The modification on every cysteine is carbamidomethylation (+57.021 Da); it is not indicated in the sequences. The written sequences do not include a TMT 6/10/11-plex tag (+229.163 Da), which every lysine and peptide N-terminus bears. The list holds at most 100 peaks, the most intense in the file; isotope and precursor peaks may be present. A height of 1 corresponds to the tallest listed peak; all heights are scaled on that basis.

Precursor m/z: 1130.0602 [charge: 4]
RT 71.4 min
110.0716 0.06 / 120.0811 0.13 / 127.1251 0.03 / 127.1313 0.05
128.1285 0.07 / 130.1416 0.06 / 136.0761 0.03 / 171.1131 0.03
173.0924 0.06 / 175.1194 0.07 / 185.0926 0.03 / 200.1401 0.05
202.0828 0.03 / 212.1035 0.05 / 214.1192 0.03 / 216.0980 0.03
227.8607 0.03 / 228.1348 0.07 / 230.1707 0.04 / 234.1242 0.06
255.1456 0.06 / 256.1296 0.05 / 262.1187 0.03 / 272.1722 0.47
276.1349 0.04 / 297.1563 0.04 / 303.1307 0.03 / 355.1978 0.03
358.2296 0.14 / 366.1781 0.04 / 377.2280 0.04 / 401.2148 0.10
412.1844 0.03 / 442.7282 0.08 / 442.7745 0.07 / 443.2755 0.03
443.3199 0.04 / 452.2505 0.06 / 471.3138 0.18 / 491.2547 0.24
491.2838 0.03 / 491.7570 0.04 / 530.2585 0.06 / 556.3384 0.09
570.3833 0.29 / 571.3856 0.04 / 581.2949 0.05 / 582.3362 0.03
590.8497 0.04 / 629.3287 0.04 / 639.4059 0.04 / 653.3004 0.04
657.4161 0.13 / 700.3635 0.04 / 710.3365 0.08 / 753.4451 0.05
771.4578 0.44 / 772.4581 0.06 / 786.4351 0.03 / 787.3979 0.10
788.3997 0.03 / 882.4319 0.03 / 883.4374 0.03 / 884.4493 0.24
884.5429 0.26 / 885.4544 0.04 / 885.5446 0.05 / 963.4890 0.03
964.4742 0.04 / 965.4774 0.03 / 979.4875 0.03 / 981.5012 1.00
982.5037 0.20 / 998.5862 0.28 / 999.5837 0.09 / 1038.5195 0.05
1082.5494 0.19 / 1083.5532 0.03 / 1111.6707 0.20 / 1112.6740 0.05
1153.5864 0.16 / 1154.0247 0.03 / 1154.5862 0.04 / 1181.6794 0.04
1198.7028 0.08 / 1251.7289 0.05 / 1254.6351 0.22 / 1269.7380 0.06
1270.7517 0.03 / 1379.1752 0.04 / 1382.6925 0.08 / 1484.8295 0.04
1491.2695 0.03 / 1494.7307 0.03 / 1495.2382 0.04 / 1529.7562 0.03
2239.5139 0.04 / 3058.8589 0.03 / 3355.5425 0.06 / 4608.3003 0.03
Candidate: QIVSNLNLSATNSYNDQLMHSSQVNFQTATPPSAVEEPR, 99%
Theoretical neutral mass: 4516.2132 Da; Backbone bonds with an ion: 26 of 38; From protein: Probable methylcrotonoyl-CoA carboxylase beta chain, mitochondrial (Mccc2, Q9V9A7); Protein's organism: Drosophila melanogaster; Stretches of unproven order: T11-N12, S13-S21, S22-N25
Identified fragments: 981.50 [y9]; 272.17 [y2]; 771.46 [b5]; 570.38 [b3]; 998.59 [b7]; 884.54 [b6]; 884.45 [y8]; 491.25 [y9^2]; 1254.64 [y12]; 1111.67 [b8]; 982.50 [y9 iso1]; 1082.55 [y10]; 471.31 [b2]; 1153.59 [y11]; 358.23 [b1]; 657.42 [b4]; 120.08 [immonium F]; 787.40 [y7]; 401.21 [y3]; 999.58 [b7 iso1]; 1198.70 [b9]; 442.73 [y8^2]; 1382.69 [y13]; 128.13 [reporter ion]; 175.12 [y1]; 228.13 [internal NL]; 110.07 [immonium H]; 255.15 [y2-17]; 234.12 [internal NF-28]; 130.14 [reporter ion]; 530.26 [y4]; 452.25 [internal PPSAV]; 1269.74 [b10]; 772.46 [b5 iso1]; 173.09 [internal AT]; 127.13 [reporter ion]; 885.54 [b6 iso1]; 1251.73 [b10-18]; 1112.67 [b8 iso1]; 581.29 [internal PPSAVE]; 256.13 [internal PSA]; 200.14 [internal NL-28]; 753.45 [b5-18]; 885.45 [y8 iso1]; 629.33 [y5]; 230.17 [tag ion]; 1484.83 [b12]; 1154.59 [y11 iso1]; 700.36 [y6]; 443.32 [a2]; 276.13 [internal FQ]; 1379.18 [b23-18^2]; 964.47 [y9-17]; 1495.24 [b25^2 iso1]; 571.39 [b3 iso1]; 1181.68 [b9-17]; 639.41 [b4-18]; 491.76 [y9^2 iso1]; 202.08 [internal SN]; 1083.55 [y10 iso1]; 262.12 [internal NF]; 216.10 [internal TN]; 171.11 [internal AV]; 185.09 [internal PS]; 1494.73 [b25^2]; 127.13 [reporter ion]; 303.13 [internal TNS]; 788.40 [y7 iso1]; 963.49 [y9-18]; 979.49 [y18^2]; 214.12 [internal VN]; 965.48 [y9-17 iso1]; 1529.76 [y14]; 136.08 [immonium Y]; 1270.75 [b10 iso1]; 355.20 [internal PSAV]

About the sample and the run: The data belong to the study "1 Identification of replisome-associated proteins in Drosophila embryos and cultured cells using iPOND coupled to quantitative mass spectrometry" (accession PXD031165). Sample origin: Drosophila melanogaster. Recorded for this sample: extract: iPOND streptavidin pull-down of EdU-labelled nascent chromatin; multiplexed conditions: EdU pulse and thymidine chase replicates. The digest was prepared with trypsin. Frag. method: HCD.